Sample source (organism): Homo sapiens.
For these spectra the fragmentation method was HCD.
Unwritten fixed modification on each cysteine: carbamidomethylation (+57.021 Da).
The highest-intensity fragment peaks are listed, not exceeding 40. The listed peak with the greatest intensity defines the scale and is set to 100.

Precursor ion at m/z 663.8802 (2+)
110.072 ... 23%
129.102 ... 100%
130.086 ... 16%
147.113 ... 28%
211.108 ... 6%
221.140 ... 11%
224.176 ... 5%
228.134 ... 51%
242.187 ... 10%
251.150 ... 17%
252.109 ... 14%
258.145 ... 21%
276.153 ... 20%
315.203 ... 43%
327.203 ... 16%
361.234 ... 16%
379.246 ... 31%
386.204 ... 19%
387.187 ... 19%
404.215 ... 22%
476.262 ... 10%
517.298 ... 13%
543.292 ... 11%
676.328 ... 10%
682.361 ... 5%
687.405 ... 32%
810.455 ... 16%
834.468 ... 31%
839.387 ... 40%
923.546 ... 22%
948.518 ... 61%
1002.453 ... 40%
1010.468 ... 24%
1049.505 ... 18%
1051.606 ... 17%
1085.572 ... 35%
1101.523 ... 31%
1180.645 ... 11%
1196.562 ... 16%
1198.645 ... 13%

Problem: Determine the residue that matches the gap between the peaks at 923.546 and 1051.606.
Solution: Between the peaks lies a gap of 128.060, matching glutamine (Q), for which the residue mass is 128.059.

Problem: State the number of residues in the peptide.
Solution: Residues: 11.

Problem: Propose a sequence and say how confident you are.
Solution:
* KIHNFGLIQEK, probability 99%

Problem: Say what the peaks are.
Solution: 110.072 = immonium H, 129.102 = y1-H2O, 130.086 = y1-NH3, 147.113 = y1, 224.176 = b2-H2O, 242.187 = b2, 251.150 = internal-IH, 252.109 = internal-HN, 258.145 = y2-H2O, 276.153 = y2, 361.234 = b3-H2O, 379.246 = b3, 386.204 = y3-H2O, 387.187 = y3-NH3, 404.215 = y3, 476.262 = b4-NH3, 517.298 = y4, 543.292 = y9^2, 687.405 = y6, 810.455 = b7, 834.468 = y7, 923.546 = b8, 948.518 = y8, 1051.606 = b9, 1085.572 = y9, 1180.645 = b10, 1198.645 = y10

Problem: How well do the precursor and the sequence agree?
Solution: The calculated m/z is 663.8801, so the error is +0.2 ppm.

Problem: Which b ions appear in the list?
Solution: b2, b3, b7, b8, b9 and b10.

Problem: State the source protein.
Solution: Very long-chain specific acyl-CoA dehydrogenase, mitochondrial (ACADVL, P49748), residues 372 to 382.

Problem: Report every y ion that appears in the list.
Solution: y1, y2, y3, y4, y6, y7, y8, y9 and y10.